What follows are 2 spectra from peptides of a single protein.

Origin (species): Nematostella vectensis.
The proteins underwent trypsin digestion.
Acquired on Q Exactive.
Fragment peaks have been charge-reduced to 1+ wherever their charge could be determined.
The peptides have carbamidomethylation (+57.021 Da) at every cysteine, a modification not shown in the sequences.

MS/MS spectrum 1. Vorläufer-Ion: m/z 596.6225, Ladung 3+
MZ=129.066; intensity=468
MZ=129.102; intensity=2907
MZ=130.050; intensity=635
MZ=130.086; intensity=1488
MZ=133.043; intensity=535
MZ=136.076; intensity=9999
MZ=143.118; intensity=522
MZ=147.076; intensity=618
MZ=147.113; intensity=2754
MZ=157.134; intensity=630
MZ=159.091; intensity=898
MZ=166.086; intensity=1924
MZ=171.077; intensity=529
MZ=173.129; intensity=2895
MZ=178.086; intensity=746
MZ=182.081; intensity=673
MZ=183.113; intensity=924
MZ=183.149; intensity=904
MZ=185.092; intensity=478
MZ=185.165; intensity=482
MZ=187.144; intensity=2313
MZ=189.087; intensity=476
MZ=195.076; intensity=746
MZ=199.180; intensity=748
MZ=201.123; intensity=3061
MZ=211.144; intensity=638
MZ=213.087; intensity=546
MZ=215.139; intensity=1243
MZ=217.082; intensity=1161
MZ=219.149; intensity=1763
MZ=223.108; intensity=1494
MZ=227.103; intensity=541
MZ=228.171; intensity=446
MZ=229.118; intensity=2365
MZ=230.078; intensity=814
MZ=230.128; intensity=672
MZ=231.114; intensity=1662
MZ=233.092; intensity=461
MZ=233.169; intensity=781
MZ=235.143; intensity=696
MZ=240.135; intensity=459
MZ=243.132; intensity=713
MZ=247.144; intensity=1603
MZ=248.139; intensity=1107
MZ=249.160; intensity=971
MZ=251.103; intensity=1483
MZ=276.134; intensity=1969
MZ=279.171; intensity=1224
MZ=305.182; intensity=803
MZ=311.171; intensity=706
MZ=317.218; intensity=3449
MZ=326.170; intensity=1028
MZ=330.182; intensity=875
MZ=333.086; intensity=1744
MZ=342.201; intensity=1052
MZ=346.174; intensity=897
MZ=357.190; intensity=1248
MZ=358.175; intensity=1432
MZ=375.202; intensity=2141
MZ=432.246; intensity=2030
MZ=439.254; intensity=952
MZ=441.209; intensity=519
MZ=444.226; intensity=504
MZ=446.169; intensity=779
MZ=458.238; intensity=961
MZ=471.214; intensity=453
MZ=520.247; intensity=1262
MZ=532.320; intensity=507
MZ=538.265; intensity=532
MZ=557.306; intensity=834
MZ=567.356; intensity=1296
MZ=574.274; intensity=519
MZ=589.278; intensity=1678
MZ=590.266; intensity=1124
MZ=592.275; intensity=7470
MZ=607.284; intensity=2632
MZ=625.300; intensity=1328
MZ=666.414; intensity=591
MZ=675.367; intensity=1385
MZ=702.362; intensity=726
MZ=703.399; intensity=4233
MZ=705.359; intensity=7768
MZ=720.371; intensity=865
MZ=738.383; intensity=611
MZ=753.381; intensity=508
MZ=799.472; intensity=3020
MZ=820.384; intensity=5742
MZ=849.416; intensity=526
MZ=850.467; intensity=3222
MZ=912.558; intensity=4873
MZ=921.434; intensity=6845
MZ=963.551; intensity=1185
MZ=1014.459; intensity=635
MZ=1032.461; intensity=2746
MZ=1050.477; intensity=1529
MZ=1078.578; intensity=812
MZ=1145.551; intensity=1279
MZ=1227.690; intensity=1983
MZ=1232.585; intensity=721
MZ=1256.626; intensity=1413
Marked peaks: 147.113 is y1+ +K, 317.218 is y3+ +GL, 432.246 is y4+ +D, 592.275 is y5+ +C, 705.359 is y6+ +L, 820.384 is y7+ +D, 921.434 is y8+ +T, 1050.477 is y9+ +E, 276.134 is b2+ +QF, 375.202 is b3+ +V, 538.265 is b4+ +Y, 625.300 is b5+ +S, 738.383 is b6+ +L, 129.102 is y1-H2O+, 130.086 is y1-NH3+, 1032.461 is y9-H2O+, 1145.551 is y10-H2O+, 1232.585 is y11-H2O+, 357.190 is b3-H2O+, 358.175 is b3-NH3+, 607.284 is b5-H2O+, 720.371 is b6-H2O+, 849.416 is b7-H2O+, 248.139 is a2+, 173.129 is int(SL-CO), 183.113 is int(SL-H2O), 189.087 is int(TD-CO), 201.123 is int(SL), 215.139 is int(LE-CO), 217.082 is int(TD), 219.149 is int(FV-CO), 223.108 is int(YS-CO), 229.118 is int(DL), 233.092 is int(YS-H2O), 243.132 is int(LE), 247.144 is int(FV), 251.103 is int(YS), 333.086 is int(CDG), 446.169 is int(LCDG), 133.043 is Imm-C(cam), 136.076 is Imm-Y
Best match: QFVYSLETDLCDGLK (firm, 99%)

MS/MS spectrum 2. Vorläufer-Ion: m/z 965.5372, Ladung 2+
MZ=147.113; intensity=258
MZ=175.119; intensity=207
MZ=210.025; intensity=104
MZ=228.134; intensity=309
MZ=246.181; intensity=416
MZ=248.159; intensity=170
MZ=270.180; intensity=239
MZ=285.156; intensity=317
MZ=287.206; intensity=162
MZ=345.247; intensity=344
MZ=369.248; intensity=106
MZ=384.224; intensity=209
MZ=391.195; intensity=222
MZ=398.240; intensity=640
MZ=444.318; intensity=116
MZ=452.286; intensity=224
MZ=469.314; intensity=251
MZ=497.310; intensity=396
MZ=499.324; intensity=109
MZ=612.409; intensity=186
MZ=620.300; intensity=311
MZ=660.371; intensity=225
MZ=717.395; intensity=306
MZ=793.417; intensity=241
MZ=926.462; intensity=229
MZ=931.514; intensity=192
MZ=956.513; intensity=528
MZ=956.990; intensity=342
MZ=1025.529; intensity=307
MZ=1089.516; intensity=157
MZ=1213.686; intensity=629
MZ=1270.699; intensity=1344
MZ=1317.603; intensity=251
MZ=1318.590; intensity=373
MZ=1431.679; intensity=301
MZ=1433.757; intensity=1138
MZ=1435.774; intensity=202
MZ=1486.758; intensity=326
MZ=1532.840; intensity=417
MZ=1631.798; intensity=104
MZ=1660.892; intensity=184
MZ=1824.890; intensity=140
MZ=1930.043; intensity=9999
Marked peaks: 147.113 is y1+ +K, 246.181 is y2+ +V, 345.247 is y3+ +V, 444.318 is y4+ +V, 931.514 is y8+, 1213.686 is y11+ +PGK, 1270.699 is y12+ +G, 1433.757 is y13+ +Y, 1532.840 is y14+ +V, 1660.892 is y15+ +Q, 270.180 is b3+ +LGV, 398.240 is b4+ +Q, 497.310 is b5+ +V, 660.371 is b6+ +Y, 717.395 is b7+ +G, 1486.758 is b14+, 793.417 is b15++ +V, 469.314 is a5+, 285.156 is int(GVQ), 384.224 is int(GVQV), 391.195 is int(QVY)
Best match: LGVQVYGPGKTEQEVVVK (firm, 99%)

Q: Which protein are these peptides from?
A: Calponin-homology (CH) domain-containing protein (NEMVEDRAFT_v1g239614, A7RNL3).